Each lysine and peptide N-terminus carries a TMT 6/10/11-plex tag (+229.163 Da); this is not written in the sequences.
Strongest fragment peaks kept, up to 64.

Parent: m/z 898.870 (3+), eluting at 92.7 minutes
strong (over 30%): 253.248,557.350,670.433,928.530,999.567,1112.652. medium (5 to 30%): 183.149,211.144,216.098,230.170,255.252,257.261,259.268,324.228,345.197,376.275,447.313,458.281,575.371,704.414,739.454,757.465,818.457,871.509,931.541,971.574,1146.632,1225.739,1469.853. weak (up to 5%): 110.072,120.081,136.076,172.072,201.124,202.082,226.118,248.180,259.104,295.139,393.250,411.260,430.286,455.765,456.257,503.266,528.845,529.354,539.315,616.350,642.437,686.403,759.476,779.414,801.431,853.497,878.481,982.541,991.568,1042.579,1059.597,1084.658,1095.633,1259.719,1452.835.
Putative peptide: DLVLSNGALIPLLSQLNEQAK
Confidence: 0.99
Close rivals: nothing close
Formula: C115[13C]8H210N28[15N]2O36
Bond coverage: 19 of 20
Protein: Importin subunit alpha (KIW84_014366, A0A9D5BN01)
Neutral mass: 2693.588 Da
Residues whose order the peaks leave open: P11-L12
Ion assignments:
172.072	int(NG)
183.149	int(IP-CO)
201.124	int(LS)
202.082	int(SN)
211.144	int(IP)
216.098	int(SQ)
230.170	cleaved tag
259.104	int(SNG)
324.228	int(LIP)
345.197	b1
376.275	y1
411.260	int(PLLS)
430.286	a2
447.313	y2
458.281	b2
529.354	a3
539.315	int(PLLSQ)
557.350	b3
575.371	y3
642.437	a4
670.433	b4
686.403	y4-H2O
704.414	y4
739.454	b5-H2O
757.465	b5
801.431	y5-NH3
818.457	y5
853.497	b6-H2O
871.509	b6
928.530	b7
931.541	y6
971.574	a8
982.541	b8-NH3
999.567	b8
1042.579	y7-NH3
1059.597	y7
1084.658	a9
1095.633	b9-NH3
1112.652	b9
1146.632	y8
1225.739	b10
1259.719	y9
1452.835	y11-NH3
1469.853	y11

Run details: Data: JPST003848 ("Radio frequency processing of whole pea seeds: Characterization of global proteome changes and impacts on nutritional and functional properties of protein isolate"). The material is from Lathyrus oleraceus subsp. oleraceus. Protein cleavage by trypsin. The mass spectrometer used for acquisition was Q Exactive.